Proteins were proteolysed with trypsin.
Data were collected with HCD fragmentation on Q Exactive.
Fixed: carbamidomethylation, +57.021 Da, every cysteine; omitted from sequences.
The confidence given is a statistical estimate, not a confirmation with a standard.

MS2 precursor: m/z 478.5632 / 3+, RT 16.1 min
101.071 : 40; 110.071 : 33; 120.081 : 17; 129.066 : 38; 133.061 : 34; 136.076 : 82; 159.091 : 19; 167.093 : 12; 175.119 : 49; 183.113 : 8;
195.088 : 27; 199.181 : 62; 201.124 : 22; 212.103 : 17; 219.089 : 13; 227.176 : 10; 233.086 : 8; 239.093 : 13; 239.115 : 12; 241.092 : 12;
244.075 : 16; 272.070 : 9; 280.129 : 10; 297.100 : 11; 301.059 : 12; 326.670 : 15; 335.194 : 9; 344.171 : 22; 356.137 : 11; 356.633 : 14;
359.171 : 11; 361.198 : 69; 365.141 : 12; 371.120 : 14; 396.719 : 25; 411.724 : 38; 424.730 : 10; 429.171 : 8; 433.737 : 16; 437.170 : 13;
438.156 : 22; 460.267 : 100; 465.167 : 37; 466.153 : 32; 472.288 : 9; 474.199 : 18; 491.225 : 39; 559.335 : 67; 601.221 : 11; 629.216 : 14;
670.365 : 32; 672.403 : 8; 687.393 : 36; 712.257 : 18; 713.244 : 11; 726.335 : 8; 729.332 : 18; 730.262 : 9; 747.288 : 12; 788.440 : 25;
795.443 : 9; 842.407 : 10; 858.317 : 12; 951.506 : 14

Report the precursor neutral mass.
Evaluating 3 × (m/z − 1.00728) gives 1432.668 Da.

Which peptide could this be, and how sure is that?
- QCGHYTQVVWR - very high, 99%

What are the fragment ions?
y3 460.27, Imm-Y 136.08, y2 361.20, y4 559.34, y1 175.12, a1 101.07, b4-H2O 465.17, y5 687.39, Imm-H 110.07, b4-NH3 466.15, y5-NH3 670.37, int GH 195.09, y6 788.44, y2-NH3 344.17, Imm-W 159.09, b5-NH3 629.22, y7 951.51, int GH-CO 167.09, b6 747.29, b7-NH3 858.32, b6-H2O++ 365.14, b2-NH3 272.07, b6-NH3 730.26, b4-H2O++ 233.09, b7-H2O++ 429.17

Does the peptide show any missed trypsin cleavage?
Count: 0.